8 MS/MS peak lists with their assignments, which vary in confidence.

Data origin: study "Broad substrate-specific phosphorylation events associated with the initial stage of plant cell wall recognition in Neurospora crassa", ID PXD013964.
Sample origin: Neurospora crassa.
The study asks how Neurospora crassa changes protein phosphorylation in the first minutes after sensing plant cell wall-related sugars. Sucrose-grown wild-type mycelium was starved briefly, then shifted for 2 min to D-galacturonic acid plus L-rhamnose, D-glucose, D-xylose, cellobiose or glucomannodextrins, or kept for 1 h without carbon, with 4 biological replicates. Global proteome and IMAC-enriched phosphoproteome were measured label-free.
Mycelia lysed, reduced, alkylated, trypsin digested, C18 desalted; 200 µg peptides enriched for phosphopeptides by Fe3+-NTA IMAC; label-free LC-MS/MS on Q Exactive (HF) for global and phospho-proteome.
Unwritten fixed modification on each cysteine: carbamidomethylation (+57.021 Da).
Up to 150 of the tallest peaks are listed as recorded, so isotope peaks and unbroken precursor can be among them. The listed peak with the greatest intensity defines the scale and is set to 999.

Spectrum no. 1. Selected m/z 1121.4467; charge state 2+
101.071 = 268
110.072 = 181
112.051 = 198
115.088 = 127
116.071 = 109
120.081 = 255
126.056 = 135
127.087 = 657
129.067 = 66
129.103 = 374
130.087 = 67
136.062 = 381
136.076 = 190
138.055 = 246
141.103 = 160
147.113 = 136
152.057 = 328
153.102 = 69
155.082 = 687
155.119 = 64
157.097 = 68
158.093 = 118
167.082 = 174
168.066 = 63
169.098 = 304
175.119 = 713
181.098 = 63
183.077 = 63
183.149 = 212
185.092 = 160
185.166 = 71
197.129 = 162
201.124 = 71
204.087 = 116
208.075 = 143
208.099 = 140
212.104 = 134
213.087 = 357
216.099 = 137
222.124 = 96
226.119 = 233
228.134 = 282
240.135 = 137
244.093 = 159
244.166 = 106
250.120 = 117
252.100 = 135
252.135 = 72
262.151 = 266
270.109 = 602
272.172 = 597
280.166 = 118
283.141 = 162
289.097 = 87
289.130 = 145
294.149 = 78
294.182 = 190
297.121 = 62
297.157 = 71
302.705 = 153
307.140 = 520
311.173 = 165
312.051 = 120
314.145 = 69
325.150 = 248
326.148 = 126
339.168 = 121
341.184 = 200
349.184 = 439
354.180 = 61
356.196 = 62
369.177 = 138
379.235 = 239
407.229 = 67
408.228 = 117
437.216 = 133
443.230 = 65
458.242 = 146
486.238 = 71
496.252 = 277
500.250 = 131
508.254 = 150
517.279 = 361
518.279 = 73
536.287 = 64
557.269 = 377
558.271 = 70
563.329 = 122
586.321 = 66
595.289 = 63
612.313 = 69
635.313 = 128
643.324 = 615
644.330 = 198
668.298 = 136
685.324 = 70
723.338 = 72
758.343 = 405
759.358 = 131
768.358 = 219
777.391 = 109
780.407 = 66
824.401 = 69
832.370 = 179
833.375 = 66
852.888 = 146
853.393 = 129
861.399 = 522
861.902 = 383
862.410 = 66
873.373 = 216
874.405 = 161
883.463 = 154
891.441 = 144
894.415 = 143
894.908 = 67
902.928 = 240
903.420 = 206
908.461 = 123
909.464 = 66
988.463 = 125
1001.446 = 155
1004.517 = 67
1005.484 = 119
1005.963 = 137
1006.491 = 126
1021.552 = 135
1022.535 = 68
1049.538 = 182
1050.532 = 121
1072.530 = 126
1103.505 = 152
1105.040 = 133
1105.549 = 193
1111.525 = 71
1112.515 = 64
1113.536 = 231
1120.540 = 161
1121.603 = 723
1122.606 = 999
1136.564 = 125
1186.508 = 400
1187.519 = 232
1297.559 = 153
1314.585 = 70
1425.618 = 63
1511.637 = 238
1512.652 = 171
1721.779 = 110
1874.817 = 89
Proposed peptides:
* GPST[Phospho]PLS[Phospho]QQGQQDDFFSSR	favoured, 65%
* GPS[Phospho]TPLS[Phospho]QQGQQDDFFSSR	outside chance, 35%
The doubt is over which residue is modified.
What each peak is under the best match:
101.07	immonium Q
120.08	immonium F
127.09	a2
155.08	b2
158.09	y1-NH3
175.12	y1
262.15	y2
314.15	internal QQG
325.15	b4-H3PO4
326.15	b4-H3PO4 13C
349.18	y3
496.25	y4
643.32	y5
644.33	y5 13C
758.34	y6
759.36	y6 13C
861.40	y15-H3PO4++
861.90	y15-H3PO4++ 13C
862.41	y15-H3PO4++ 13C2
873.37	y7
1001.45	y8
1186.51	y10
1187.52	y10 13C
1297.56	y11-NH3
1314.59	y11
1425.62	y12-NH3
1511.64	y13-H3PO4
1512.65	y13-H3PO4 13C
1721.78	y15-H3PO4

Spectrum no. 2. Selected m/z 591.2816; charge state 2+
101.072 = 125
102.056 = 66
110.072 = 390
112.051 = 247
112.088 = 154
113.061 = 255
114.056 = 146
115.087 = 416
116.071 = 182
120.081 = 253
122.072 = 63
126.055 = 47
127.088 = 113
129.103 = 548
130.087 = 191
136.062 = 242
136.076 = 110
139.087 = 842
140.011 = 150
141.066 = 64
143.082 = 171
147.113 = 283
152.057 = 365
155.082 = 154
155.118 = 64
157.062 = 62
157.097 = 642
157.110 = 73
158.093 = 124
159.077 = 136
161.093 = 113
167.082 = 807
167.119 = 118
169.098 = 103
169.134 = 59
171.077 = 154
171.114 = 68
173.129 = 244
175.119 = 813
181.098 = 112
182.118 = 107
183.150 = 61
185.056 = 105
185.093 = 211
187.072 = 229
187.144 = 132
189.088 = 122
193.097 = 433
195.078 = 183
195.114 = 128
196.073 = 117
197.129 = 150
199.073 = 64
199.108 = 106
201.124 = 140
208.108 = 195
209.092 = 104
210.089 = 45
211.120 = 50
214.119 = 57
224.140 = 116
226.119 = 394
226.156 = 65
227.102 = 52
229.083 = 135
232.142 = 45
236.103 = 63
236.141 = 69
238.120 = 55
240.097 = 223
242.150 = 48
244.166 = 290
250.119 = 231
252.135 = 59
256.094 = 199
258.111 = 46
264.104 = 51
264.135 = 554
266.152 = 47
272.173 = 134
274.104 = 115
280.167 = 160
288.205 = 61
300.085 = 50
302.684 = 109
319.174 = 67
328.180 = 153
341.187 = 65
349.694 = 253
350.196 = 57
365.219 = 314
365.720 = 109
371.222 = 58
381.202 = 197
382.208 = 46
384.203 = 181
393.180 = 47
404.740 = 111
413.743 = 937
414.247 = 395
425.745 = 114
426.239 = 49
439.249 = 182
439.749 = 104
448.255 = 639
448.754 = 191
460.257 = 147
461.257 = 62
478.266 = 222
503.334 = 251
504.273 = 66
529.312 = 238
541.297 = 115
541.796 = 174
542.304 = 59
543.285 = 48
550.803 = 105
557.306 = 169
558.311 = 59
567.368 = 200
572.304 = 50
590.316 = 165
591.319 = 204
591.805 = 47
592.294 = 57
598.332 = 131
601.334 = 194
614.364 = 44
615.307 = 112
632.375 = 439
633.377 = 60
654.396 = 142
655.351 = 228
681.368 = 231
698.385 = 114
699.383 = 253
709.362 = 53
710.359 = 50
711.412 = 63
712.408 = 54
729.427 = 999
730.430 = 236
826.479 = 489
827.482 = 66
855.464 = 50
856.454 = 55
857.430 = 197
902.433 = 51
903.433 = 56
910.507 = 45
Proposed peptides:
* TSS[Phospho]PPESLRK	secure, 98%
Theoretical neutral mass: 1180.5489 Da
Precursor error: -0.2 ppm
Backbone bonds with an ion: 6 of 9
What each peak is:
102.06	immonium E
112.09	immonium R-NH3
129.10	y1-H2O
130.09	y1-NH3
147.11	y1
161.09	a2
171.08	b2-H2O
189.09	b2
258.11	b3-H3PO4
365.22	y6++
365.72	y6++ 13C
404.74	y7-H2O++
413.74	y7++
414.25	y7++ 13C
448.26	y8-H3PO4++
448.75	y8-H3PO4++ 13C
503.33	y4
614.36	y5-H2O
632.38	y5
633.38	y5 13C
711.41	y6-H2O
712.41	y6-H2O 13C
729.43	y6
730.43	y6 13C
826.48	y7
827.48	y7 13C

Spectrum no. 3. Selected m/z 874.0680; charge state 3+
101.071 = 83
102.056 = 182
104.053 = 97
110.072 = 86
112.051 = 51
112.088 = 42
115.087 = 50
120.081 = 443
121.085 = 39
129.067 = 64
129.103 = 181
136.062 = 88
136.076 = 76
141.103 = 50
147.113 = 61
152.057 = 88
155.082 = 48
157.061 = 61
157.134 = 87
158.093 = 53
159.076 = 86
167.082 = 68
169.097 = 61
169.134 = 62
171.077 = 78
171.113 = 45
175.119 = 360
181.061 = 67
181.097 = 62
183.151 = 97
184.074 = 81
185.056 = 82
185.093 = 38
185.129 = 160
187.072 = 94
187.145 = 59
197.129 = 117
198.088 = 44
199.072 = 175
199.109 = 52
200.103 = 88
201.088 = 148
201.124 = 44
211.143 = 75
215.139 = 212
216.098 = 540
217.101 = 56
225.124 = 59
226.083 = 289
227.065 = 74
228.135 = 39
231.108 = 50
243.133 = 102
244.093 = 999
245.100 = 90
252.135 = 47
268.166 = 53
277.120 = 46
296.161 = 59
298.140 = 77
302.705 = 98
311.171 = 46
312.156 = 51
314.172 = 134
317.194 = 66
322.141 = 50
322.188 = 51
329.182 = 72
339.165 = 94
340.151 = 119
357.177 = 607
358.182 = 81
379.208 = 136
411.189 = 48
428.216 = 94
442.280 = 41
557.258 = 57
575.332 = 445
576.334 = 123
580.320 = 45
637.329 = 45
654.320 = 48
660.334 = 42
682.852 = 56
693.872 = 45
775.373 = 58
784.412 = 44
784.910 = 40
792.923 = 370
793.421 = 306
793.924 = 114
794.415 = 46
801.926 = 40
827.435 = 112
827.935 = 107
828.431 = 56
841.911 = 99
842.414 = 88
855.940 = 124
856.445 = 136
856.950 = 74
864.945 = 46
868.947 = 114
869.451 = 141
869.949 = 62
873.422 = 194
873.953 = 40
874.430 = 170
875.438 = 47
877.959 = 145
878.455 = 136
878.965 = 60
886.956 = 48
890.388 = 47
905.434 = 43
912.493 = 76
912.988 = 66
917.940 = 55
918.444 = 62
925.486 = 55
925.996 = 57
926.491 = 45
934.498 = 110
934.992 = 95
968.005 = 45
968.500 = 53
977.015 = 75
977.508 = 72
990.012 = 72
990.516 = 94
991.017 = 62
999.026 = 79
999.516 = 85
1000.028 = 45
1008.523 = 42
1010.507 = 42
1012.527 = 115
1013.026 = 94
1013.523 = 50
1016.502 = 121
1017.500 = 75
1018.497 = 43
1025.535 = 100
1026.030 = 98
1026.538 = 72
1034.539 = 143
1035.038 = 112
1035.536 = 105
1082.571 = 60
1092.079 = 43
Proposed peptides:
* NELAELTS[Phospho]PTLTRPGSMS[Phospho]PVGFR	favoured, 75%
* NELAELTS[Phospho]PTLTRPGS[Phospho]MSPVGFR	outside chance, 10%
* NELAELTS[Phospho]PTLT[Phospho]RPGSMSPVGFR	outside chance, 5%
* NELAELT[Phospho]SPTLTRPGSMS[Phospho]PVGFR	outside chance, 5%
The doubt is over which residue is modified.
What each peak is under the best match:
102.06	immonium E
104.05	immonium M
112.09	immonium R-NH3
120.08	immonium F
121.09	immonium F 13C
155.08	internal PG
157.13	internal LA-CO
158.09	y1-NH3
169.13	internal PV-CO
171.11	internal PT-CO
175.12	y1
181.10	internal PT-H2O
185.13	internal LA
187.15	internal LT-CO
197.13	internal PV
199.11	internal PT
201.09	internal AE
215.14	internal LT
216.10	a2
217.10	a2 13C
225.12	internal EL-H2O
226.08	b2-H2O
227.07	b2-NH3
243.13	internal EL
244.09	b2
245.10	b2 13C
296.16	internal ELA-H2O
314.17	internal ELA
322.19	y2
329.18	a3
339.17	b3-H2O
340.15	b3-NH3
357.18	b3
358.18	b3 13C
379.21	y3
411.19	b4-NH3
428.22	b4
557.26	b5
575.33	y5
576.33	y5 13C
637.33	y12-H3PO4++
693.87	y13-H3PO4++
792.92	y15-H3PO4++
793.42	y15-H3PO4++ 13C
793.92	y15-H3PO4++ 13C2
794.42	y15-H3PO4++ 13C3
841.91	y15++
842.41	y15++ 13C
1016.50	y10-H3PO4
1017.50	y10-H3PO4 13C
1018.50	y10-H3PO4 13C2

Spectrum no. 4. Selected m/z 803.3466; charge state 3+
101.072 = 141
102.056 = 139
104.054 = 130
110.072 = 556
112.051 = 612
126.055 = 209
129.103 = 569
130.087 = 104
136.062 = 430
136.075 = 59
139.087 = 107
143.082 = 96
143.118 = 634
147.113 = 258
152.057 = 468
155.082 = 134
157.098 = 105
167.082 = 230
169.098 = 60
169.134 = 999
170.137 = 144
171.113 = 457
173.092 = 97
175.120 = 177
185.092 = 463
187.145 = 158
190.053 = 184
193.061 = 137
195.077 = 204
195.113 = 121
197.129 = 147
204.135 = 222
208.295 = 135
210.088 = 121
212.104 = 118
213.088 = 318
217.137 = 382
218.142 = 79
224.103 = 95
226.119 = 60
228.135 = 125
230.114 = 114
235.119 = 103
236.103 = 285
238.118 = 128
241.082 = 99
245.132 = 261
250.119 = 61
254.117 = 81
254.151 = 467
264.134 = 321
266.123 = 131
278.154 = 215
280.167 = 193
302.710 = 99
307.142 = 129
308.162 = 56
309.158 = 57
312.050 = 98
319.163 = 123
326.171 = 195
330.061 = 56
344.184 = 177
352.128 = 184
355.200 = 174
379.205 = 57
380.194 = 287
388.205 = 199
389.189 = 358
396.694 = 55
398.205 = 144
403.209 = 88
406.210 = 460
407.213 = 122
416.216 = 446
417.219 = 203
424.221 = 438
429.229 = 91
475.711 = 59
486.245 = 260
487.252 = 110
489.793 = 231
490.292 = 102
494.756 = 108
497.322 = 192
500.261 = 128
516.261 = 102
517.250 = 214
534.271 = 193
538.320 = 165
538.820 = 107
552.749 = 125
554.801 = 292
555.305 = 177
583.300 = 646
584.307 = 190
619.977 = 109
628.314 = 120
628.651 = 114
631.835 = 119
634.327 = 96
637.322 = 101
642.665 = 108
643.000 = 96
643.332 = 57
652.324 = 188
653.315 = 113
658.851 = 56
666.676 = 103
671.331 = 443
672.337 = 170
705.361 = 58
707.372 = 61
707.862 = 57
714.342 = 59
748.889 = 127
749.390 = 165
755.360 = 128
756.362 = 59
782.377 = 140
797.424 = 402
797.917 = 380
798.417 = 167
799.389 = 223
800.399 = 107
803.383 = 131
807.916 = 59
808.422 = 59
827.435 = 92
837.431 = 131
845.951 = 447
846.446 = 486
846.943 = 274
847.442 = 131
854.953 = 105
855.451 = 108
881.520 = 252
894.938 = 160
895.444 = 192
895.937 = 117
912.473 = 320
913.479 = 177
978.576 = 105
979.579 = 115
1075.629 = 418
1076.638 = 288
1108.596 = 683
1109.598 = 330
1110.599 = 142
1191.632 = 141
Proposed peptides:
* VAT[Phospho]TS[Phospho]PPPHAT[Phospho]PVLQHQQMK	probable, 85%
* VATT[Phospho]S[Phospho]PPPHAT[Phospho]PVLQHQQMK	outside chance, 15%
The doubt is over which residue is modified.
Theoretical neutral mass: 2407.0198 Da
Precursor error: -0.8 ppm
Backbone bonds with an ion: 11 of 19
What each peak is under the best match:
101.07	immonium Q
104.05	immonium M
110.07	immonium H
129.10	y1-H2O
130.09	y1-NH3
143.12	a2
147.11	y1
171.11	b2
254.15	b3-H3PO4
278.15	y2
352.13	b3
355.20	b4-H3PO4
379.21	internal LQH
388.21	y3-H2O
389.19	y3-NH3
403.21	internal PPHA
406.21	y3
407.21	y3 13C
429.23	internal PPPH
475.71	b9-H3PO4++
500.26	internal PPPHA
516.26	y4-H2O
517.25	y4-NH3
534.27	y4
554.80	y9++
555.31	y9++ 13C
631.84	y11-H3PO4++
671.33	y5
672.34	y5 13C
748.89	y13-H3PO4++
749.39	y13-H3PO4++ 13C
797.42	y14-H3PO4++
797.92	y14-H3PO4++ 13C
798.42	y14-H3PO4++ 13C2
799.39	y6
800.40	y6 13C
845.95	y15-H3PO4++
846.45	y15-H3PO4++ 13C
846.94	y15-H3PO4++ 13C2
847.44	y15-H3PO4++ 13C3
894.94	y15++
895.44	y7-NH3
912.47	y7
913.48	y7 13C
1108.60	y9
1109.60	y9 13C
1110.60	y9 13C2
1191.63	y10-H3PO4

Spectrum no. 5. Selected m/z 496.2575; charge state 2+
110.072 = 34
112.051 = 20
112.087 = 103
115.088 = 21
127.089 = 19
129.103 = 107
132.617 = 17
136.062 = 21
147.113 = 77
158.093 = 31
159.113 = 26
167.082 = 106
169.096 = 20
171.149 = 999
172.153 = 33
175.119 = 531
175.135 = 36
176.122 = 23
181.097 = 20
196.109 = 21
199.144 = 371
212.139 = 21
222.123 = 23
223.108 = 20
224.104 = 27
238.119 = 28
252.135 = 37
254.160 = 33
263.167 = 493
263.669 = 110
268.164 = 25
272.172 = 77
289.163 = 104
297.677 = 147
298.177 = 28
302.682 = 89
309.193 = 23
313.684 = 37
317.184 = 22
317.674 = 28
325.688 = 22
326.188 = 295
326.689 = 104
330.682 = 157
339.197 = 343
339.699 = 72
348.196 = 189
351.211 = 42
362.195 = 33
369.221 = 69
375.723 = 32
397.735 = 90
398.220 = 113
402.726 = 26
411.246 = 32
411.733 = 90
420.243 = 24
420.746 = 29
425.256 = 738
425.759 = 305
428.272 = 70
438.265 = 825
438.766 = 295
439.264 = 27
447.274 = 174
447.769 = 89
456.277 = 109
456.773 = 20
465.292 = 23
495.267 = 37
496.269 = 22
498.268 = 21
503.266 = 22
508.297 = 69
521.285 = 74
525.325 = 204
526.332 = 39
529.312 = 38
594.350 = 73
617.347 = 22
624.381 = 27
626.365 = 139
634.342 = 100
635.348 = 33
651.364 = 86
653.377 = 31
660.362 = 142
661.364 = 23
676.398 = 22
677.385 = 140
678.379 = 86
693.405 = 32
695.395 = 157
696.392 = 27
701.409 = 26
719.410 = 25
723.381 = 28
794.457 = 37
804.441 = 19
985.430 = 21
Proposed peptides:
* VVTS[Phospho]PPRR	secure, 99%
Theoretical neutral mass: 990.5012 Da
Precursor error: -0.7 ppm
Backbone bonds with an ion: 4 of 7
What each peak is:
112.09	immonium R-NH3
158.09	y1-NH3
171.15	a2
172.15	a2 13C
175.12	y1
176.12	y1 13C
199.14	b2
254.16	internal PR
263.17	y4++
263.67	y4++ 13C
297.68	y5-H3PO4++
298.18	y5-H3PO4++ 13C
351.21	internal PPR
397.74	y7-H3PO4++
411.25	y3-NH3
428.27	y3
447.27	prec-H3PO4++
447.77	prec-H3PO4++ 13C
508.30	y4-NH3
525.33	y4
526.33	y4 13C
594.35	y5-H3PO4
695.40	y6-H3PO4
696.39	y6-H3PO4 13C
794.46	y7-H3PO4

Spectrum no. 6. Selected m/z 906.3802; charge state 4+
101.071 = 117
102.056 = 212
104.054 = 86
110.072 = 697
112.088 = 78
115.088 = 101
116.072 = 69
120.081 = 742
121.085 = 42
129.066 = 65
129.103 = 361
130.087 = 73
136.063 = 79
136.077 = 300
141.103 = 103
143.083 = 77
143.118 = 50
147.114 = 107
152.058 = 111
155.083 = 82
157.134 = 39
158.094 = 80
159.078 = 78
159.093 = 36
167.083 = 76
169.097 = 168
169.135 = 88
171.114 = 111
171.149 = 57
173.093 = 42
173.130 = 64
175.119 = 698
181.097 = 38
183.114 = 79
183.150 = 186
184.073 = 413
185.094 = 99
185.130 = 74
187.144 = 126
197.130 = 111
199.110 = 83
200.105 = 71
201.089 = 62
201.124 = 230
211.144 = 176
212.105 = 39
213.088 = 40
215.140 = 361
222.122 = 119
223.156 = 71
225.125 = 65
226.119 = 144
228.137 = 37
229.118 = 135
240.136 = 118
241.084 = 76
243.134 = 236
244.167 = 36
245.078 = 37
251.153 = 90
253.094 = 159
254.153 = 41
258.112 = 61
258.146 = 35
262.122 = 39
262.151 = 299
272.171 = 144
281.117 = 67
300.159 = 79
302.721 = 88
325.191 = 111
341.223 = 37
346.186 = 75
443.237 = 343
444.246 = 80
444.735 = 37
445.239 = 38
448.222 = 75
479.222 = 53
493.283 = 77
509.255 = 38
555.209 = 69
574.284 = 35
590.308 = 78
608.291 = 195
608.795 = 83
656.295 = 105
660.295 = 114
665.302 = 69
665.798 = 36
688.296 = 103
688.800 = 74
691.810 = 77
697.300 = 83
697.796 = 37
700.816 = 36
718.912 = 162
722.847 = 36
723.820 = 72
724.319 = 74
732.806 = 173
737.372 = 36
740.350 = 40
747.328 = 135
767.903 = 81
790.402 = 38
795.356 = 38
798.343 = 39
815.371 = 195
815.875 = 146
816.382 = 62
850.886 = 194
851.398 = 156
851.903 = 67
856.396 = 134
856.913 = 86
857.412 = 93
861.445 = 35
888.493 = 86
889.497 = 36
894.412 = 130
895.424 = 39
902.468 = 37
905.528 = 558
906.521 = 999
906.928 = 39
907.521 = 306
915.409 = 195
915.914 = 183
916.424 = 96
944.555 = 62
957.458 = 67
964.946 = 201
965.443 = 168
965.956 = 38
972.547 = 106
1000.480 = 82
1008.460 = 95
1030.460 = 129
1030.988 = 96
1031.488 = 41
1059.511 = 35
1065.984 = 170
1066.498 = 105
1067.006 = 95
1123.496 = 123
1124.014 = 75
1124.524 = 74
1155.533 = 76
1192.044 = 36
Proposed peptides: not identified

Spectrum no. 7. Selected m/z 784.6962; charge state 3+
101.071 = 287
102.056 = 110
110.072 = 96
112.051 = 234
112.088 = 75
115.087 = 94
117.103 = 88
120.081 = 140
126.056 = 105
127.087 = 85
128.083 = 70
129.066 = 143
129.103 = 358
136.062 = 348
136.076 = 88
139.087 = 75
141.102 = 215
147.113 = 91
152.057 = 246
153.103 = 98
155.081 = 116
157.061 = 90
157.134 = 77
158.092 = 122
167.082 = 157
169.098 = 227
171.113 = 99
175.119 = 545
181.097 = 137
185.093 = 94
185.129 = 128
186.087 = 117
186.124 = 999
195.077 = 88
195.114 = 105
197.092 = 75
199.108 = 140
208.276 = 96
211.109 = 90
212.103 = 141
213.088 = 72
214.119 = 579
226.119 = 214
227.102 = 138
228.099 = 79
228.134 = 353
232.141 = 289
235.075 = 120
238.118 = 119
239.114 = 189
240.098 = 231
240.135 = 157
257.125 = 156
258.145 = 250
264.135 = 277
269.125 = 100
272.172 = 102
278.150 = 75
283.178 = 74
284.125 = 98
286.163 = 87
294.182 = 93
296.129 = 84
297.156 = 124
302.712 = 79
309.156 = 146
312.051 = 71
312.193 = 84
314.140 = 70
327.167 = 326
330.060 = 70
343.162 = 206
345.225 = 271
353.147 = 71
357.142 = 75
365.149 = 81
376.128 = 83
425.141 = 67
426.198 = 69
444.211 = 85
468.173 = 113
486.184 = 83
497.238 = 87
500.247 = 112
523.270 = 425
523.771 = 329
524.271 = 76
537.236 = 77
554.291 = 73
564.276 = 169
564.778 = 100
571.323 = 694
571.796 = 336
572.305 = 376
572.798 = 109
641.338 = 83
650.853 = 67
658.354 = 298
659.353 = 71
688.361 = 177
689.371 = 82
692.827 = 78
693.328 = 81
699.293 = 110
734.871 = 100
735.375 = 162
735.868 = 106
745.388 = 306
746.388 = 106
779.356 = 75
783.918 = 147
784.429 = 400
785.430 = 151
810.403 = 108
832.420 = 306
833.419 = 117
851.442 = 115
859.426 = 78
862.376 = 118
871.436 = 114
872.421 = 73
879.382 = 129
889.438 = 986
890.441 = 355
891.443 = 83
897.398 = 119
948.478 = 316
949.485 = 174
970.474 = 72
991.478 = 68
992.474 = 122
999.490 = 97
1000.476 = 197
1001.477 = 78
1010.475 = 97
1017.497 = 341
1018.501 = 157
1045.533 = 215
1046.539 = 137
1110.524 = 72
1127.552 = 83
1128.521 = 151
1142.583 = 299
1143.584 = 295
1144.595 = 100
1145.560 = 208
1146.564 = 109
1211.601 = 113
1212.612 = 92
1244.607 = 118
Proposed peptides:
* NVETAS[Phospho]DPTIVQQGSSSPELGR	favoured, 75%
* NVETASDPT[Phospho]IVQQGSSSPELGR	outside chance, 20%
* NVET[Phospho]ASDPTIVQQGSSSPELGR	outside chance, 5%
The doubt is over which residue is modified.
What each peak is under the best match:
101.07	immonium Q
102.06	immonium E
112.09	immonium R-NH3
158.09	y1-NH3
167.08	internal SP-H2O
171.11	internal LG
175.12	y1
181.10	internal PT-H2O
185.09	internal SP
186.09	internal QG
186.12	a2
197.09	b2-NH3
199.11	internal PT
213.09	internal DP
214.12	b2
227.10	internal PE
228.13	internal VQ
232.14	y2
257.13	internal QQ
286.16	y5++
294.18	internal PTI-H2O
296.13	internal DPT-H2O
312.19	internal PTI
314.14	internal DPT
343.16	b3
345.23	y3
426.20	b4-H2O
444.21	b4
497.24	b5-H2O
500.25	y10-H2O++
554.29	y5-NH3
564.28	y11-H2O++
564.78	y11-H2O++ 13C
571.32	y5
658.35	y6
659.35	y6 13C
699.29	b7-H3PO4
745.39	y7
746.39	y7 13C
832.42	y8
833.42	y8 13C
871.44	y9-H2O
872.42	y9-NH3
889.44	y9
890.44	y9 13C
891.44	y9 13C2
897.40	b9-H3PO4
999.49	y10-H2O
1000.48	y10-NH3
1001.48	y10-NH3 13C
1010.48	b10-H3PO4
1017.50	y10
1018.50	y10 13C
1110.52	y21-H2O++
1127.55	y11-H2O
1128.52	y11-NH3
1145.56	y11
1146.56	y11 13C

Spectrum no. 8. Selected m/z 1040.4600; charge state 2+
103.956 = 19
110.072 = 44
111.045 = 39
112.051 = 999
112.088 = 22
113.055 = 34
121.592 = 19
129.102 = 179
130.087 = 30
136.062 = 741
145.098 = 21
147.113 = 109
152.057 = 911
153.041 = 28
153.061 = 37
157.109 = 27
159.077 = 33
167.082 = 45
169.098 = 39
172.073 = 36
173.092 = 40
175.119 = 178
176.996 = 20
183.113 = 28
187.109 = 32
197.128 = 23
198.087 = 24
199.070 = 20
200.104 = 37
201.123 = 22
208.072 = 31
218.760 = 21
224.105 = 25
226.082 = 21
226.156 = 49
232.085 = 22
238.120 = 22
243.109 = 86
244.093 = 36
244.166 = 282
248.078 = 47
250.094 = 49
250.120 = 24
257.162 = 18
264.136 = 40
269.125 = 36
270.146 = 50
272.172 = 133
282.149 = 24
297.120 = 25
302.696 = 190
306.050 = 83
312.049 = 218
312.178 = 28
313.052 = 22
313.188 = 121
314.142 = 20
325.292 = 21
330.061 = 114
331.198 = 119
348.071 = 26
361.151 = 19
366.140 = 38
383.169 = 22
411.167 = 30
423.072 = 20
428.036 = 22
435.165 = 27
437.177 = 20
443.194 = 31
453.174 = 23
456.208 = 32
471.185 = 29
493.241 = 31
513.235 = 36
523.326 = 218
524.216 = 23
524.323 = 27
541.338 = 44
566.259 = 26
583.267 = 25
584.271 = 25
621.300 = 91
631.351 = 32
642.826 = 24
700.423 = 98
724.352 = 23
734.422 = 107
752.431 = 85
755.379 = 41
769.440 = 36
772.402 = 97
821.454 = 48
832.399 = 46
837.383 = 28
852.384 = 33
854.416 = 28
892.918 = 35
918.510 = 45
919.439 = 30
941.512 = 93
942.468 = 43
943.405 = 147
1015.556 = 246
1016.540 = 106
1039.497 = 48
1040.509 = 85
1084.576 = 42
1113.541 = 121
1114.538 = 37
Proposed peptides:
* LSSANGAAQS[Phospho]PPSPNPIS[Phospho]PK	probable, 85%
* LSSANGAAQS[Phospho]PPS[Phospho]PNPISPK	outside chance, 10%
The doubt is over which residue is modified.
Theoretical neutral mass: 2078.9075 Da
Precursor error: -1.0 ppm
Backbone bonds with an ion: 8 of 19
What each peak is under the best match:
129.10	y1-H2O
130.09	y1-NH3
147.11	y1
183.11	b2-H2O
200.10	internal GAA
201.12	b2
226.16	y2-H2O
243.11	internal ANG
244.17	y2
264.14	internal PPS-H2O
270.15	b3-H2O
282.15	internal PPS
313.19	y3-H3PO4
314.14	internal ANGA
411.17	y3
456.21	b5-NH3
493.24	internal PPSPN
513.24	b6-NH3
523.33	y5-H3PO4
524.32	y5-H3PO4 13C
584.27	b7-NH3
621.30	y5
734.42	y7-H3PO4
821.45	y8-H3PO4
832.40	y7
852.38	y16-H2O++
918.51	y9-H3PO4
919.44	y8
1015.56	y10-H3PO4
1113.54	y10
1114.54	y10 13C